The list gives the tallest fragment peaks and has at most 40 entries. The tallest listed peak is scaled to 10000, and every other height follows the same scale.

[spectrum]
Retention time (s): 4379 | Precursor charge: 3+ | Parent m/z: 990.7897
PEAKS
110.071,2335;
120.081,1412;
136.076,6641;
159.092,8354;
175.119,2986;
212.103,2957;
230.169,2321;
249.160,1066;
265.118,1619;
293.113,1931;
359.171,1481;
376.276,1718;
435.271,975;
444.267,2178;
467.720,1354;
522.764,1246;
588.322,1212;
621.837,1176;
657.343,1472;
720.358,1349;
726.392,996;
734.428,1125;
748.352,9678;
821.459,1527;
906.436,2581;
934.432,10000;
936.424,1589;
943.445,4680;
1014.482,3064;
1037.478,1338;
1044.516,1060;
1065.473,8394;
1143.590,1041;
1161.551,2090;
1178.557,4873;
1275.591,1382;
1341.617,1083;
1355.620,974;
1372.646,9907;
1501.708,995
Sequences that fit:
* [TMT6plex]-VDSGC[Carbamidomethyl]WMLYEQPNFAGC[Carbamidomethyl]QYFLR [almost certain, 99%]
Modifications: a TMT 6/10/11-plex tag on the N-terminus, carbamidomethylation on C5 and carbamidomethylation on C17 | Calculated mass: 2969.3502 Da | Mass error: -1.0 ppm | Bond coverage: 15 of 21 | Observed mass: 2969.347 Da | Residues the ladder does not order: V1-D2, S3-G4, E10-Q11, G16-C17, Q18-Y19, F20-L21
Annotation:
120.081	imm F
136.076	imm Y
159.092	imm W
175.119	y1
212.103	internal PN
230.169	whole tag
265.118	internal YE-CO
293.113	internal YE
359.171	internal PNF
435.271	y3
444.267	b2
588.322	b4
720.358	a5
726.392	y5
748.352	b5
906.436	a6
934.432	b6
943.445	y7
1014.482	y8
1037.478	a7
1065.473	b7
1161.551	y9
1178.557	b8
1275.591	y10
1341.617	b9
1355.620	y11-NH3
1372.646	y11

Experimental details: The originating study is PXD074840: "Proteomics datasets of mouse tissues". Organism of origin: Mus musculus. The sample: strain: C57BL/6N; sex: male and female mixed in TMT set. The peptides result from digestion with trypsin. Fragmentation was carried out by HCD, with Orbitrap Exploris 240 as the instrument.